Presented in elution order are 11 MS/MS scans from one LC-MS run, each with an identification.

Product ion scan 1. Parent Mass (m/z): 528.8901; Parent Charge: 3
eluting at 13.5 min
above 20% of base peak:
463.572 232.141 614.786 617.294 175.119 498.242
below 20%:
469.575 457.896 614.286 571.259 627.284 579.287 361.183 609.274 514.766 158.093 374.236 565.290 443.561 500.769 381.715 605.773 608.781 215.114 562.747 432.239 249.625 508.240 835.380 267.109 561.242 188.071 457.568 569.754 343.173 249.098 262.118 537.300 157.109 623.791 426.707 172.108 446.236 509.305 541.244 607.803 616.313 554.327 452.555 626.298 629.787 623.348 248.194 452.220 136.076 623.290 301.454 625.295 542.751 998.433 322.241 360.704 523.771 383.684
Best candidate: (tmtpro)-S(ph)YS(ph)REHEGR
Certainty: 98%
Elemental formula: C53[13C]7H96N18[15N]2O26P2
Annotation:
* 175.119 = y1
* 232.141 = y2
* 361.183 = y3
* 498.242 = y4
* 249.625 = y4^2+
* 627.284 = y5
* 157.109 = y1-18
* 158.093 = y1-17
* 215.114 = y2-17
* 343.173 = y3-18
* 609.274 = y5-18
* 383.684 = y6-17^2+
* 426.707 = y7-98^2+
* 508.240 = y8-98^2+
* 537.300 = b2-98
* 136.076 = imm. Y

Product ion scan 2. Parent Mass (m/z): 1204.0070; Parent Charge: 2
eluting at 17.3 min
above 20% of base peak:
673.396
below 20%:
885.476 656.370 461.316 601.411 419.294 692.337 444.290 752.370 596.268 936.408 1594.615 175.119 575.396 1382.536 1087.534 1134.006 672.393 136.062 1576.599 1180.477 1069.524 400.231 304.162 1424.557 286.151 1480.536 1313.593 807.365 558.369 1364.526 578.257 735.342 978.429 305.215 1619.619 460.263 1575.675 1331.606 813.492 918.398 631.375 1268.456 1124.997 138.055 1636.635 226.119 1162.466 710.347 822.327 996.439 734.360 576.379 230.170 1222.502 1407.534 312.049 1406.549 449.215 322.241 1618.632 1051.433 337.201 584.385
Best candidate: (tmtpro)-RPDPDS(ph)DEDEDYERER
Certainty: 99%
Elemental formula: C88[13C]7H145N26[15N]2O43P
Annotation:
* 175.119 = y1
* 304.162 = y2
* 460.263 = y3
* 752.370 = y5
* 996.439 = y7
* 461.316 = b1
* 558.369 = b2
* 673.396 = b3
* 885.476 = b5
* 286.151 = y2-18
* 734.360 = y5-18
* 735.342 = y5-17
* 978.429 = y7-18
* 1222.502 = y9-18
* 1424.557 = y11-98
* 1636.635 = y13-98
* 656.370 = b3-17
* 1069.524 = b7-98
* 1313.593 = b9-98
* 449.215 = internal-YER
* 578.257 = internal-YERE
* 305.215 = whole tag

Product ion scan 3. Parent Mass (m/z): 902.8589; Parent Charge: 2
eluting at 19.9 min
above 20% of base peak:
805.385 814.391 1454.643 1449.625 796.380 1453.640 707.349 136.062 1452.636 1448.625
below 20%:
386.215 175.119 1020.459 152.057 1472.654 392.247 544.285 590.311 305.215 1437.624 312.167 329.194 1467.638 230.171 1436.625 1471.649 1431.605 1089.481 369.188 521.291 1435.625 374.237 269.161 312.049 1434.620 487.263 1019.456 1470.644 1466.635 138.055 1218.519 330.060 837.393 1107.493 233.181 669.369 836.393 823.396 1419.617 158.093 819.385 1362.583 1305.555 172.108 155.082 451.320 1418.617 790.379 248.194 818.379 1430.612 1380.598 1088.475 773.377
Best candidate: (tmtpro)-SES(ph)GGS(ph)EYGTGPGR
Certainty: 99%
Elemental formula: C61[13C]7H108N18[15N]2O33P2
Annotation:
* 175.119 = y1
* 329.194 = y3
* 386.215 = y4
* 487.263 = y5
* 544.285 = y6
* 707.349 = y7
* 836.393 = y8
* 392.247 = b1
* 521.291 = b2
* 158.093 = y1-17
* 312.167 = y3-17
* 369.188 = y4-17
* 818.379 = y8-18
* 1019.456 = y11-98
* 590.311 = b3-98
* 305.215 = whole tag
* 837.393 = y8 isotope

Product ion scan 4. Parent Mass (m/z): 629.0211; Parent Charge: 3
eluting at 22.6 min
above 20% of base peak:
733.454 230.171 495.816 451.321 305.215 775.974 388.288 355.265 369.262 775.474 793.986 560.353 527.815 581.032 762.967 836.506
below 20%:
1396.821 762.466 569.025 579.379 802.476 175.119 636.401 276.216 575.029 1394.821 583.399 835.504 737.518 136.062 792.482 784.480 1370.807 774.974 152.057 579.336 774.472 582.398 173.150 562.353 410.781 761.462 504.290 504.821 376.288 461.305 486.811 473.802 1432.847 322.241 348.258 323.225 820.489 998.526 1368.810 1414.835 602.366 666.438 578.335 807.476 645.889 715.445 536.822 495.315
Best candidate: (tmtpro)-K(tmtpro)M(ox)TS(ph)PGQK(tmtpro)
Certainty: 85%
Other candidates: (tmtpro)-K(tmtpro)M(ox)T(ph)SPGQK(tmtpro) [15%]
Elemental formula: C60[13C]21H141N14[15N]6O25PS
Annotation (first sequence):
* 451.321 = y1
* 579.379 = y2
* 636.401 = y3
* 733.454 = y4
* 737.518 = b1
* 369.262 = b1^2+
* 562.353 = y2-17
* 715.445 = y4-18
* 802.476 = y5-98
* 527.815 = b4-98^2+
* 305.215 = whole tag

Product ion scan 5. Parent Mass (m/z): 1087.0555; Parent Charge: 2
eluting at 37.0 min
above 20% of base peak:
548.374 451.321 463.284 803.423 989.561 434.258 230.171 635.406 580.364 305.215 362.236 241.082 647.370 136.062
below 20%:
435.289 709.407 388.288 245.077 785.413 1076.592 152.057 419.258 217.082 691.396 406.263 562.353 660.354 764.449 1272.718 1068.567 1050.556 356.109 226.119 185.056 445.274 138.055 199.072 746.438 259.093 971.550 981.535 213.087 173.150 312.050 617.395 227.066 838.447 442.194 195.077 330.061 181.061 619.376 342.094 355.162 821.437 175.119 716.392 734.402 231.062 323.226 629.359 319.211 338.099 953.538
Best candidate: (tmtpro)-GTPSSS(ph)PVSPQESPK(tmtpro)
Certainty: 95%
Elemental formula: C78[13C]14H152N19[15N]4O34P
Annotation:
* 451.321 = y1
* 548.374 = y2
* 635.406 = y3
* 764.449 = y4
* 989.561 = y6
* 1076.592 = y7
* 1272.718 = y9
* 362.236 = b1
* 463.284 = b2
* 647.370 = b4
* 734.402 = b5
* 617.395 = y3-18
* 746.438 = y4-18
* 971.550 = y6-18
* 445.274 = b2-18
* 629.359 = b4-18
* 716.392 = b5-18
* 803.423 = b6-98
* 435.289 = a2
* 619.376 = a4
* 199.072 = internal-ES-18
* 217.082 = internal-ES
* 226.119 = internal-PQ
* 355.162 = internal-PQE
* 442.194 = internal-SPQE
* 305.215 = whole tag

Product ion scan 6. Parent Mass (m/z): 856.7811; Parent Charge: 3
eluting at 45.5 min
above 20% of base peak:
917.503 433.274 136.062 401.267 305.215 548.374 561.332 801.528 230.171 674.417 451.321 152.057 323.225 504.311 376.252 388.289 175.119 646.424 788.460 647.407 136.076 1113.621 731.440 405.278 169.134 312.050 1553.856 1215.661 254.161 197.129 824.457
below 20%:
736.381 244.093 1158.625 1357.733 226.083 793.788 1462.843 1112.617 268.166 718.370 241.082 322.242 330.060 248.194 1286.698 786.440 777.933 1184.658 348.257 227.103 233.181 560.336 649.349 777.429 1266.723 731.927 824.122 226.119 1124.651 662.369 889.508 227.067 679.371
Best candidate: (tmtpro)-QAGIGGEPVAAGAGC(cam)S(ph)PRPK(tmtpro)
Certainty: 99%
Elemental formula: C94[13C]14H181N28[15N]4O35PS
Annotation:
* 451.321 = y1
* 548.374 = y2
* 801.528 = y4
* 401.267 = y4^2+
* 433.274 = b1
* 504.311 = b2
* 561.332 = b3
* 674.417 = b4
* 731.440 = b5
* 788.460 = b6
* 917.503 = b7
* 1113.621 = b9
* 1184.658 = b10
* 1215.661 = y9-98
* 1286.698 = y10-98
* 1357.733 = y11-98
* 679.371 = y11-98^2+
* 1553.856 = y13-98
* 777.429 = y13-98^2+
* 405.278 = a1
* 646.424 = a4
* 889.508 = a7
* 824.122 = prec-98^3+
* 169.134 = internal-PV-28
* 197.129 = internal-PV
* 226.083 = internal-GGE-18
* 227.103 = internal-EP
* 244.093 = internal-GGE
* 254.161 = internal-PR
* 268.166 = internal-PVA
* 305.215 = whole tag
* 777.933 = y13-98^2+ isotope
* 824.457 = prec-98^3+ isotope

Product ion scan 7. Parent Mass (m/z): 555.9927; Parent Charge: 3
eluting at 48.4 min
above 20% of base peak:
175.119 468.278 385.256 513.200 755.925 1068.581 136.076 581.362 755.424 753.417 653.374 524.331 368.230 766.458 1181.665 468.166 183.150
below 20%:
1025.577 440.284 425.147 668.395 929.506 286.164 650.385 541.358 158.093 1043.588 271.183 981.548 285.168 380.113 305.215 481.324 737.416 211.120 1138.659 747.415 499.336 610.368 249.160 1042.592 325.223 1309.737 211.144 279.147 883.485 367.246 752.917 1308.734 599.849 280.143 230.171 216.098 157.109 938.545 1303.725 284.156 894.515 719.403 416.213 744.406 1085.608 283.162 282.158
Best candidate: (tmtpro)-YISSQIERPIR
Certainty: 99%
Elemental formula: C68[13C]7H125N19[15N]2O21
Annotation:
* 175.119 = y1
* 385.256 = y3
* 541.358 = y4
* 271.183 = y4^2+
* 1085.608 = y9
* 599.849 = y10^2+
* 468.278 = b1
* 581.362 = b2
* 668.395 = b3
* 755.424 = b4
* 883.485 = b5
* 157.109 = y1-18
* 158.093 = y1-17
* 367.246 = y3-18
* 368.230 = y3-17
* 524.331 = y4-17
* 653.374 = y5-17
* 766.458 = y6-17
* 894.515 = y7-17
* 981.548 = y8-17
* 1068.581 = y9-17
* 1181.665 = y10-17
* 650.385 = b3-18
* 737.416 = b4-18
* 440.284 = a1
* 183.150 = internal-PI-28
* 211.144 = internal-PI
* 216.098 = internal-SQ
* 416.213 = internal-ISSQ
* 136.076 = imm. Y
* 305.215 = whole tag

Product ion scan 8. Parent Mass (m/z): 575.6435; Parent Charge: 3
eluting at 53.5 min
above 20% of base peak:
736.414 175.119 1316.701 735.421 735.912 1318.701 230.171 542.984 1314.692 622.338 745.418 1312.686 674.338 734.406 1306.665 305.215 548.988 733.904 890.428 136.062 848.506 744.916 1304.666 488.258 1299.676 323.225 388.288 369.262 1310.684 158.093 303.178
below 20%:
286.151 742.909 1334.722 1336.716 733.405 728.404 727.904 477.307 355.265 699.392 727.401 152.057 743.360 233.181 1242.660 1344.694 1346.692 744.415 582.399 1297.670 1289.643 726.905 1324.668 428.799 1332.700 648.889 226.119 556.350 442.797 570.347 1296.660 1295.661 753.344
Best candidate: (tmtpro)-K(tmtpro)FS(ph)WGQQR
Certainty: 99%
Elemental formula: C63[13C]14H120N17[15N]4O21P
Annotation:
* 175.119 = y1
* 303.178 = y2
* 488.258 = y4
* 674.338 = y5
* 369.262 = b1^2+
* 442.797 = b2^2+
* 158.093 = y1-17
* 286.151 = y2-17
* 743.360 = y6-98
* 890.428 = y7-98
* 477.307 = b3-98^2+
* 570.347 = b4-98^2+
* 542.984 = prec-98^3+
* 305.215 = whole tag

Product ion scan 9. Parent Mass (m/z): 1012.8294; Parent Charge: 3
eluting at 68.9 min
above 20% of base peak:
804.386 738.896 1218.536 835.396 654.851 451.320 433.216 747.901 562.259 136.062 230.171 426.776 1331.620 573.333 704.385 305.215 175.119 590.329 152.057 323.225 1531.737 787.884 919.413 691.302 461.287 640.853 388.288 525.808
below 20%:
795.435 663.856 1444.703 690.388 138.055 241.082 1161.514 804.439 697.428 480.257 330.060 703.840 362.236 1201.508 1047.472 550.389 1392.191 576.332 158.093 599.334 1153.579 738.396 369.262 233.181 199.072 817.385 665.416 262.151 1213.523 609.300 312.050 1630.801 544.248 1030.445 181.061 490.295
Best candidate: (tmtpro)-K(tmtpro)DS(ph)EEEVSLLGNQDIEEGNSR
Certainty: 99%
Elemental formula: C110[13C]14H205N30[15N]4O51P
Annotation:
* 175.119 = y1
* 262.151 = y2
* 433.216 = y4
* 562.259 = y5
* 691.302 = y6
* 804.386 = y7
* 919.413 = y8
* 1047.472 = y9
* 1161.514 = y10
* 1218.536 = y11
* 1331.620 = y12
* 1444.703 = y13
* 1531.737 = y14
* 1630.801 = y15
* 369.262 = b1^2+
* 426.776 = b2^2+
* 703.840 = b6^2+
* 158.093 = y1-17
* 544.248 = y5-18
* 1030.445 = y9-17
* 1201.508 = y11-17
* 461.287 = b3-98^2+
* 525.808 = b4-98^2+
* 590.329 = b5-98^2+
* 654.851 = b6-98^2+
* 704.385 = b7-98^2+
* 747.901 = b8-98^2+
* 787.884 = b8-18^2+
* 804.439 = b9-98^2+
* 305.215 = whole tag

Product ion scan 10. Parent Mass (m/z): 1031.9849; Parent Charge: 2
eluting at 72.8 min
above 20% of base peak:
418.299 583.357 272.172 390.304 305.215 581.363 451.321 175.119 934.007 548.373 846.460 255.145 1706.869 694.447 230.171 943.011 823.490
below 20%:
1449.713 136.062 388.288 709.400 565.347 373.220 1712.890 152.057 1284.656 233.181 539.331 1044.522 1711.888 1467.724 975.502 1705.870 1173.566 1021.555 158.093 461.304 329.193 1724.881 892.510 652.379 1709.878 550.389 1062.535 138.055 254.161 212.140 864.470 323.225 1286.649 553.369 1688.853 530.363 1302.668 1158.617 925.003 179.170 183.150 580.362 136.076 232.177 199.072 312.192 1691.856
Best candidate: (tmtpro)-IYLES(ph)EHGS(ph)PLTPR
Certainty: 95%
Elemental formula: C79[13C]7H138N20[15N]2O32P2
Annotation:
* 175.119 = y1
* 272.172 = y2
* 373.220 = y3
* 583.357 = y5
* 418.299 = b1
* 581.363 = b2
* 694.447 = b3
* 823.490 = b4
* 158.093 = y1-17
* 254.161 = y2-18
* 255.145 = y2-17
* 565.347 = y5-18
* 652.379 = y6-98
* 709.400 = y7-98
* 846.460 = y8-98
* 975.502 = y9-98
* 892.510 = b5-98
* 1021.555 = b6-98
* 1158.617 = b7-98
* 390.304 = a1
* 553.369 = a2
* 312.192 = internal-PLT
* 136.076 = imm. Y
* 305.215 = whole tag

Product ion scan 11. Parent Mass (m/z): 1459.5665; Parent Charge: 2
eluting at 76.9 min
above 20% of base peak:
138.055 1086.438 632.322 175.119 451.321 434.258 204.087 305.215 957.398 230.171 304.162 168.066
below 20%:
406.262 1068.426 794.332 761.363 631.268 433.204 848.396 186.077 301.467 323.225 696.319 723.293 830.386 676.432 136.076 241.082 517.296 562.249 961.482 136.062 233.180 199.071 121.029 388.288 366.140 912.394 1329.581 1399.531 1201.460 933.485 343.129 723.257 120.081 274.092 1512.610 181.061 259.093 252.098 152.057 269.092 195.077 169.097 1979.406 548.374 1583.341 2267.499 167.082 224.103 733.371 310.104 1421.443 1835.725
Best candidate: (tmtpro)-EM(ox)DESLANLS(ph)EDEYYS(ph)EEER
Certainty: 85%
Other candidates: (tmtpro)-EM(ox)DES(ph)LANLSEDEYYS(ph)EEER [10%]
Elemental formula: C108[13C]7H175N25[15N]2O55P2S
Annotation (first sequence):
* 175.119 = y1
* 304.162 = y2
* 433.204 = y3
* 562.249 = y4
* 434.258 = b1
* 696.319 = b3
* 912.394 = b5
* 631.268 = y5-98
* 794.332 = y6-98
* 957.398 = y7-98
* 1086.438 = y8-98
* 1201.460 = y9-98
* 517.296 = b2-64
* 632.322 = b3-64
* 761.363 = b4-64
* 848.396 = b5-64
* 961.482 = b6-64
* 406.262 = a1
* 136.076 = imm. Y
* 305.215 = whole tag

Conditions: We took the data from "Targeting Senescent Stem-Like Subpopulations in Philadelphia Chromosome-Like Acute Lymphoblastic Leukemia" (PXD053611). Sampled organism(s): Mus musculus. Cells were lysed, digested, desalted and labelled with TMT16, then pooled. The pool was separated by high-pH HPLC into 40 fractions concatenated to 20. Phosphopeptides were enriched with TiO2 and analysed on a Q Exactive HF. Digested with trypsin. Mass spectrometer Q Exactive HF, fragmentation HCD.